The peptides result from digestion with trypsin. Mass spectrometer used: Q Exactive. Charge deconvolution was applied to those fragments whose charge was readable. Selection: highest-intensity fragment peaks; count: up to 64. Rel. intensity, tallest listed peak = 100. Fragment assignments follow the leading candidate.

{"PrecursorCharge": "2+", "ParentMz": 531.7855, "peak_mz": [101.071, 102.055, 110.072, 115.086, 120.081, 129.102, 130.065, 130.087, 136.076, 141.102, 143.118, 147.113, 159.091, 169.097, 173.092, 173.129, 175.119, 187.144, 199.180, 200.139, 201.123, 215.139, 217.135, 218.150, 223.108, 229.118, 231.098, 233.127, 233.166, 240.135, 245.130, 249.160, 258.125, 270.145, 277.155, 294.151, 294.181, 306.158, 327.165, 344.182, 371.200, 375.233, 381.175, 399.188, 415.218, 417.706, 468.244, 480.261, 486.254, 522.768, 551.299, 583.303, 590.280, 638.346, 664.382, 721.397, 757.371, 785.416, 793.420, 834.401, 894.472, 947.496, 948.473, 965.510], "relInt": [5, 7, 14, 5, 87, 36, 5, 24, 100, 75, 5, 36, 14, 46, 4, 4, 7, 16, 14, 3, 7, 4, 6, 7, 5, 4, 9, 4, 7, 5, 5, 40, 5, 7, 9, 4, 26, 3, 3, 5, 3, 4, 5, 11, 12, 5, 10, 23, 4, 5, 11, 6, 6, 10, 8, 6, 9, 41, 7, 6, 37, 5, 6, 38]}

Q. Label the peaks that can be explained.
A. 102.055 = imm. E | 120.081 = imm. F | 129.102 = y1-H2O | 130.087 = y1-NH3 | 141.102 = a2 | 147.113 = y1 | 159.091 = imm. W | 169.097 = b2 | 173.092 = int AT | 231.098 = int TE | 258.125 = int AW | 270.145 = b3 | 277.155 = y2-NH3 | 294.181 = y2 | 344.182 = int TEI | 381.175 = b4-H2O | 399.188 = b4 | 415.218 = int ATEI | 480.261 = y3 | 551.299 = y4 | 583.303 = b6 | 664.382 = y5 | 793.420 = y6 | 894.472 = y7 | 947.496 = y8-H2O | 965.510 = y8

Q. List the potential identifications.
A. PATEIAWFK (99%)

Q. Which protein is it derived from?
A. Myomesin 1A (skelemin) (myom1a, A0A8M1NUG4), residues 1166 to 1174.

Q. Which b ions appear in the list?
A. b2, b3, b4 and b6.

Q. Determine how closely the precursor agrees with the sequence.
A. The calculated m/z comes out at 531.7846, for an error of +1.8 ppm.